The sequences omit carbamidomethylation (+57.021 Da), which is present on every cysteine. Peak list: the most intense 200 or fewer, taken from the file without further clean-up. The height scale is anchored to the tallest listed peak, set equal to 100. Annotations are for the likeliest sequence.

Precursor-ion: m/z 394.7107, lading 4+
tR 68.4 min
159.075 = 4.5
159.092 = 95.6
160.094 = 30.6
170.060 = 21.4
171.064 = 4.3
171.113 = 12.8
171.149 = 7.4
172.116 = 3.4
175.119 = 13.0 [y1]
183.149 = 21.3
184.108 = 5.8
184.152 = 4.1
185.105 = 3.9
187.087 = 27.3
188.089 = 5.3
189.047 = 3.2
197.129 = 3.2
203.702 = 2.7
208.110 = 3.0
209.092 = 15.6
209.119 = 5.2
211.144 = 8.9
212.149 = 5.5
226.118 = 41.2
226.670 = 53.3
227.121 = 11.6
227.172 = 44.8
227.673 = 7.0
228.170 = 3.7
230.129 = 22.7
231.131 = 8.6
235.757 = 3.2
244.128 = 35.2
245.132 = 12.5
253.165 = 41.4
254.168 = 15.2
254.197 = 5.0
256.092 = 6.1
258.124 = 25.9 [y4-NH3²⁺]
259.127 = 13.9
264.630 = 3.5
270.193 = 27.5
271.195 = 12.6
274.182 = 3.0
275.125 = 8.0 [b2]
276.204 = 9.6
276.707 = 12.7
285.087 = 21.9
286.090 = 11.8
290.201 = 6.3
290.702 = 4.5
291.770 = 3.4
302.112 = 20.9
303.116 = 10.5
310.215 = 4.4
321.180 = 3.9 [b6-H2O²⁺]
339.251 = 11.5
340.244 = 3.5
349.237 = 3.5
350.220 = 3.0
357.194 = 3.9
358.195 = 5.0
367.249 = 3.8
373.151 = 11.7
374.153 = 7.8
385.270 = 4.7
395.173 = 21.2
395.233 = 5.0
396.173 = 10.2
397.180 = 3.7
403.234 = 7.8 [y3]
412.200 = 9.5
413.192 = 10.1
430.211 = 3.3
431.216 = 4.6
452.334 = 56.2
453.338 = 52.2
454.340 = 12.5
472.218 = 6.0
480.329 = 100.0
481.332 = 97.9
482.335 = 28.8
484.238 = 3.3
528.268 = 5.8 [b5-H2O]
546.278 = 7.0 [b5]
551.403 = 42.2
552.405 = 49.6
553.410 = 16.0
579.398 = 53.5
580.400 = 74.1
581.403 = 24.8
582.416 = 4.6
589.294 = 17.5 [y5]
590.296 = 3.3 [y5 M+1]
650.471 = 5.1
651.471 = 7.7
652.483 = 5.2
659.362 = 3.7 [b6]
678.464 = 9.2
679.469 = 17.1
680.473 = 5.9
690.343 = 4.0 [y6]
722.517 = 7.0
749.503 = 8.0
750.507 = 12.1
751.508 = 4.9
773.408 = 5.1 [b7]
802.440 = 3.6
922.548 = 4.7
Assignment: HHGLTLNLTGEIDR
ID confidence: probable, 90%
Could also be: none found
Modifications: none
Elemental formula: C67H110N22O22
Calculated monoisotopic mass: 1574.8165 Da
Share of listed intensity explained: 6%
Bonds covered: 8 of 13
Protein's organism: Cupriavidus metallidurans
Order not shown by the fragments: G3-T5, G10-E11, I12-D13

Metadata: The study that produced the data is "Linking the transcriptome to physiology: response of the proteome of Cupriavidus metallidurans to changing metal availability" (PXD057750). Organism of origin: Cupriavidus metallidurans CH34. Recorded for this sample: medium: Tris-buffered mineral salt medium with sodium gluconate. Digestion enzyme: trypsin. Instrument = Orbitrap Exploris 480; fragmentation = HCD.